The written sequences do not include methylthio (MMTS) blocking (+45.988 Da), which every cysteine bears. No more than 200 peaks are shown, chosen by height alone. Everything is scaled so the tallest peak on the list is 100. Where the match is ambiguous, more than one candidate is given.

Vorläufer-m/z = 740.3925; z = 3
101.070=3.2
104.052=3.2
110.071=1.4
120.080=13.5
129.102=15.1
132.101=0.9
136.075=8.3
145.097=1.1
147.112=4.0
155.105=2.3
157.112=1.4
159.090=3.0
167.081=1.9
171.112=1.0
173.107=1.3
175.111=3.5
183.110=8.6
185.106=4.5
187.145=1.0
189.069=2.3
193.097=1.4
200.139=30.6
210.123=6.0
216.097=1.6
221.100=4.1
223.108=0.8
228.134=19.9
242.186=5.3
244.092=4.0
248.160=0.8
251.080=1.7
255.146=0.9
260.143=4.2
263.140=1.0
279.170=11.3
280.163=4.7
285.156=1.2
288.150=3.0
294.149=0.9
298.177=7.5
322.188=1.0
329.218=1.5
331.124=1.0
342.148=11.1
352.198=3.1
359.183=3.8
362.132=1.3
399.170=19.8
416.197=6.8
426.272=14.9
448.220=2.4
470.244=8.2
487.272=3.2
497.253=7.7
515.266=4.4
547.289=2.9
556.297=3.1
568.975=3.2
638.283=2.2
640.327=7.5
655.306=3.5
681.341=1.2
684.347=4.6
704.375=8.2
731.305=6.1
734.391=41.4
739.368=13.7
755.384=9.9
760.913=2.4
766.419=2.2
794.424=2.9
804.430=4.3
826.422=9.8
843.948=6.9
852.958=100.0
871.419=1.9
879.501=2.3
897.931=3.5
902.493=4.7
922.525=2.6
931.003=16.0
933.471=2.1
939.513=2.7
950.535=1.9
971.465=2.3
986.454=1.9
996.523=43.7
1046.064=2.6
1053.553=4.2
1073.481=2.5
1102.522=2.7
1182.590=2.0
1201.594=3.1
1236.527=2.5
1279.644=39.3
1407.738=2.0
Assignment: QVMGVPSLKPENLAAQSFFR (99%)
Mods: none | Theoretical neutral mass: 2218.1569 Da | Error: -0.5 ppm | Explained intensity: 74% | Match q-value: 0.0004 | Species: Heligmosomoides polygyrus
Annotated peaks:
101.070  a1
104.052  M immonium
120.080  F immonium
189.069  int. MG
200.139  a2
210.123  b2-H2O
216.097  int. QS
228.134  b2
242.186  int. LK
244.092  int. EN
280.163  int. PSL-H2O
298.177  int. PSL
322.188  y2
329.218  int. SLK
342.148  b3-NH3
399.170  b4-NH3
416.197  b4
426.272  int. PSLK
487.272  a5
497.253  b5-H2O
515.266  b5
640.327  y11 2+
681.341  b7-H2O
684.347  y5
704.375  y12 2+
734.391  p-H2O 3+
755.384  y6
760.913  y13 2+
794.424  b8-H2O
804.430  y14 2+
826.422  y7
843.948  y15-H2O 2+
852.958  y15 2+
902.493  y16 2+
922.525  b9-H2O
931.003  y17 2+
939.513  y8
996.523  y18 2+
1046.064  y19 2+
1053.553  y9
1182.590  y10
1279.644  y11
1407.738  y12

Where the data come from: The sample analysed here came from Heligmosomoides polygyrus bakeri. Experimental condition: material: excretory-secretory products; time: L4 stage (6 days post infection). Digestion enzyme: trypsin. Spectrometer: LTQ Orbitrap Elite.